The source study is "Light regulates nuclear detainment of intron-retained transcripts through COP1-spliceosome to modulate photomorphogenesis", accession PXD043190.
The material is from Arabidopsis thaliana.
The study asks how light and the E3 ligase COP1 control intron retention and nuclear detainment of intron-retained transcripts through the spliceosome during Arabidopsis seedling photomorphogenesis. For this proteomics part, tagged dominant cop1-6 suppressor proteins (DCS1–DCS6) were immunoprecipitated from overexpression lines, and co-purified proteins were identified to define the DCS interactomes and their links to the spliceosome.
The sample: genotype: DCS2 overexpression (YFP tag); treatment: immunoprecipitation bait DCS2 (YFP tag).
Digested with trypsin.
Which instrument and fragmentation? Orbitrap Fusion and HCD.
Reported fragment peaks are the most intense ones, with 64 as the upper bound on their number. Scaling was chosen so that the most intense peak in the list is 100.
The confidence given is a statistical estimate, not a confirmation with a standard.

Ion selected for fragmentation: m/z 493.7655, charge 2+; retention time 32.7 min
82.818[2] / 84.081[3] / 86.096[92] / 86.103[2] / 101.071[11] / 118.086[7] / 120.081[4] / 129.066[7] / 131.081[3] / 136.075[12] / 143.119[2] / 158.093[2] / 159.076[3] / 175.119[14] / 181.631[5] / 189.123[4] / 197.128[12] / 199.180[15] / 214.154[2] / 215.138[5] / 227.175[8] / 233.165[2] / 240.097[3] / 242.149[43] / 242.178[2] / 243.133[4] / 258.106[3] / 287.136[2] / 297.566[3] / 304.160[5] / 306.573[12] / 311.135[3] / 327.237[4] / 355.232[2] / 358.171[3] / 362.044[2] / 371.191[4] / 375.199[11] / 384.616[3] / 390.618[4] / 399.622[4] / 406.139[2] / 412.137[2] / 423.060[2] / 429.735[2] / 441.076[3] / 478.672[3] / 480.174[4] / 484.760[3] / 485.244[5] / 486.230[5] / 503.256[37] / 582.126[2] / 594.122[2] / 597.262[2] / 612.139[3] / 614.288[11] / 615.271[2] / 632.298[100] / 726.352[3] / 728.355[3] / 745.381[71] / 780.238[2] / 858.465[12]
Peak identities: 175.12 is y1 +R; 304.16 is y2 +E; 375.20 is y3 +A; 503.26 is y4 +Q; 632.30 is y5 +E; 745.38 is y6 +L; 858.47 is y7 +L; 429.74 is y7++; 129.07 is b2 +GA; 242.15 is b3 +L; 355.23 is b4 +L; 158.09 is y1-NH3; 287.14 is y2-NH3; 358.17 is y3-NH3; 485.24 is y4-H2O; 486.23 is y4-NH3; 614.29 is y5-H2O; 615.27 is y5-NH3; 728.36 is y6-NH3; 101.07 is a2; 214.15 is a3; 327.24 is a4; 484.76 is precursor-H2O++; 199.18 is int(LL-CO); 215.14 is int(LE-CO); 227.18 is int(LL); 240.10 is int(EQ-H2O); 243.13 is int(LE); 258.11 is int(EQ); 371.19 is int(LEQ); 86.10 is L/I immonium
Hits:
* GALLEQAER, almost certain, 99%
Mods: none | Calculated monoisotopic mass: 985.5193 Da | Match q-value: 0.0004 | Measured neutral mass: 985.516 Da | Termini: one end was not made by the enzyme